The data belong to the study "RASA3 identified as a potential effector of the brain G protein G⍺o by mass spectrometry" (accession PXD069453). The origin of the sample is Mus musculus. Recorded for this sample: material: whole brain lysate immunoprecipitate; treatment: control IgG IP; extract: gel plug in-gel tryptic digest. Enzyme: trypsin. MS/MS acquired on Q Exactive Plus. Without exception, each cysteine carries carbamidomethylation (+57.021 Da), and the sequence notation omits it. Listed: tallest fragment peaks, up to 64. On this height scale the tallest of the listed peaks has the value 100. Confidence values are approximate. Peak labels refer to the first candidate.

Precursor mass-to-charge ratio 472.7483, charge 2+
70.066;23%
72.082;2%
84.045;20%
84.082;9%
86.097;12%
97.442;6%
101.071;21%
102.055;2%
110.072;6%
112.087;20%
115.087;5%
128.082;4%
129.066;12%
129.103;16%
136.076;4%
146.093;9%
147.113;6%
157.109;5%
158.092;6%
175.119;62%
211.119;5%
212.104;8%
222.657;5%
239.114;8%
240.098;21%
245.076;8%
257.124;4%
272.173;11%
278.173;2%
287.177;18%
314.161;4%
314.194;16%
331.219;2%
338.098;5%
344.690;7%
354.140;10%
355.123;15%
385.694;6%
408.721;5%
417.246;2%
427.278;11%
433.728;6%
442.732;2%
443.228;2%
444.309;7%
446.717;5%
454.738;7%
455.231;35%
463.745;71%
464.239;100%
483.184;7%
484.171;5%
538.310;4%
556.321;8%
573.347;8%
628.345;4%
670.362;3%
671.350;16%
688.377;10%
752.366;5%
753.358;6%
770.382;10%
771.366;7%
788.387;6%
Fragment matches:
* 84.05 = imm(E-H2O)
* 86.10 = imm(L/I)
* 101.07 = a(1)
* 102.06 = imm(E)
* 112.09 = imm(R-NH3)
* 157.11 = y(1)-H2O
* 158.09 = y(1)-NH3
* 175.12 = y(1)
* 239.11 = b(2)-H2O
* 240.10 = b(2)-NH3
* 245.08 = internal DE
* 257.12 = b(2)
* 278.17 = y(4)-H2O 2+
* 287.18 = y(4) 2+
* 314.19 = y(2)-NH3
* 331.22 = y(2)
* 344.69 = y(5) 2+
* 354.14 = b(3)-H2O
* 355.12 = b(3)-NH3
* 385.69 = b(6) 2+
* 408.72 = y(6) 2+
* 427.28 = y(3)-NH3
* 444.31 = y(3)
* 463.75 = precursor-H2O 2+
* 464.24 = precursor-NH3 2+
* 483.18 = b(4)-H2O
* 484.17 = b(4)-NH3
* 556.32 = y(4)-NH3
* 573.35 = y(4)
* 670.36 = y(5)-H2O
* 671.35 = y(5)-NH3
* 688.38 = y(5)
* 752.37 = b(6)-H2O
* 753.36 = b(6)-NH3
* 770.38 = b(6)
Assignment: QQDEIRR (0.99)
PTMs: none; Calculated monoisotopic mass: 943.4835 Da; Error: -1.6 ppm; Matched intensity: 71%; Backbone bonds with an ion: 6 of 6; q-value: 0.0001; Protein: Coronin-2B (Coro2b, Q8BH44); Residues: 445-451; Observed mass: 943.482 Da; Stretches of unproven order: none